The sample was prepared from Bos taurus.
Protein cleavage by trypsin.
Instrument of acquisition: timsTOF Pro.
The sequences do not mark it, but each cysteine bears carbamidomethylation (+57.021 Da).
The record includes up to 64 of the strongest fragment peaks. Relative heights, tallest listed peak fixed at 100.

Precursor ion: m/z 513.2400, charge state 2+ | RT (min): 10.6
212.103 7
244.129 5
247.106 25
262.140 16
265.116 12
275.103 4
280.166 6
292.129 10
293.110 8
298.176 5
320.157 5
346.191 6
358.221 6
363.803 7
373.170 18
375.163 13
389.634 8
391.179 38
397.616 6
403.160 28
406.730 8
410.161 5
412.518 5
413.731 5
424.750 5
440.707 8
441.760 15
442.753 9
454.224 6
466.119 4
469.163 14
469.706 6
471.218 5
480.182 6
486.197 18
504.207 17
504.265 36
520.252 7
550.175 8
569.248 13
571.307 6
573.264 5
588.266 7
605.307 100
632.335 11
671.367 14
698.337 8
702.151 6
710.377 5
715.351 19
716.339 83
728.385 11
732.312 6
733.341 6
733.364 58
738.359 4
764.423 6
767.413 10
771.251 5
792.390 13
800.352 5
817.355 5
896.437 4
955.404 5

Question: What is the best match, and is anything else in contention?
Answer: EYQTIEDK, 0.99

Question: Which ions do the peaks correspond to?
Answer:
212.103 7 ?
244.129 5 y2-H2O
247.106 25 ?
262.140 16 y2
265.116 12 a2
275.103 4 b2-H2O
280.166 6 ?
292.129 10 ?
293.110 8 b2
298.176 5 ?
320.157 5 ?
346.191 6 ?
358.221 6 ?
363.803 7 ?
373.170 18 y3-H2O
375.163 13 ?
389.634 8 ?
391.179 38 y3
397.616 6 ?
403.160 28 b3-H2O
406.730 8 ?
410.161 5 ?
412.518 5 ?
413.731 5 ?
424.750 5 ?
440.707 8 ?
441.760 15 ?
442.753 9 ?
454.224 6 ?
466.119 4 ?
469.163 14 ?
469.706 6 ?
471.218 5 ?
480.182 6 ?
486.197 18 ?
504.207 17 b4-H2O
504.265 36 y4
520.252 7 ?
550.175 8 ?
569.248 13 ?
571.307 6 ?
573.264 5 ?
588.266 7 ?
605.307 100 y5
632.335 11 ?
671.367 14 ?
698.337 8 ?
702.151 6 ?
710.377 5 ?
715.351 19 y6-H2O
716.339 83 y6-NH3
728.385 11 ?
732.312 6 ?
733.341 6 ?
733.364 58 y6
738.359 4 ?
764.423 6 ?
767.413 10 ?
771.251 5 ?
792.390 13 ?
800.352 5 ?
817.355 5 ?
896.437 4 y7
955.404 5 ?

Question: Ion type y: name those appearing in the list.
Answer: y2, y3, y4, y5, y6 and y7.